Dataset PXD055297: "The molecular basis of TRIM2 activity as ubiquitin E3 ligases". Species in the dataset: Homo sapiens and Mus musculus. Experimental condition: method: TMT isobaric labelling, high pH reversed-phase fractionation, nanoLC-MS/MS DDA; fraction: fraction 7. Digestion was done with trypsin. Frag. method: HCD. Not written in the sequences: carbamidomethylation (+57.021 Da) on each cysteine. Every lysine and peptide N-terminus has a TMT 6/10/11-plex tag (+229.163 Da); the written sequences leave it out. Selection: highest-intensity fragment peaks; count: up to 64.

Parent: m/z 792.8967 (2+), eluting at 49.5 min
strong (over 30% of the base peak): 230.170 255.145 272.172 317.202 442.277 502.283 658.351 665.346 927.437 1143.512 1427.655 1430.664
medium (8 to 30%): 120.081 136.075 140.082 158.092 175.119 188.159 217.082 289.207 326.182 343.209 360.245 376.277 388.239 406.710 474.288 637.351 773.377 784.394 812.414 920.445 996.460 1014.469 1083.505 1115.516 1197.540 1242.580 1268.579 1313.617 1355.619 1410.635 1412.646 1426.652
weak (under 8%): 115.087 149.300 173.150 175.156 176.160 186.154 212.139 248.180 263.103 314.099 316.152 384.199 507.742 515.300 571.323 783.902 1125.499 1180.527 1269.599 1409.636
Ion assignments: 658.351 y6+ | 230.170 tag ion | 255.145 y2-NH3+ | 927.437 b6+ | 1143.512 b8+ | 665.346 b4+ | 442.277 y4+ | 502.283 b3+ | 317.202 b1+ | 272.172 y2+ | 175.119 y1+ | 388.239 b2+ | 326.182 y3-NH3+ | 1014.469 b7+ | 289.207 a1+ | 637.351 a4+ | 1242.580 b9+ | 343.209 y3+ | 1115.516 a8+ | 120.081 imm F | 812.414 b5+ | 1268.579 y11+ | 360.245 a2+ | 920.445 y8+ | 1083.505 y9+ | 474.288 a3+ | 1197.540 y10+ | 773.377 y7+ | 136.075 imm Y | 217.082 int(SE) | 996.460 b7-H2O+ | 1313.617 b10+ | 158.092 y1-NH3+ | 316.152 int(SEV) | 263.103 int(FD) | 1180.527 y10-NH3+ | 1125.499 b8-H2O+ | 571.323 y5+
Suggested sequence: SANYFDSEVAPR
Certainty: 99%
Chemical formula: C67[13C]4H106N17[15N]O23 | Matched intensity: 78% | Cleavages seen: 11 of 11 | Observed mass: 1583.779 Da | Stretches of unproven order: none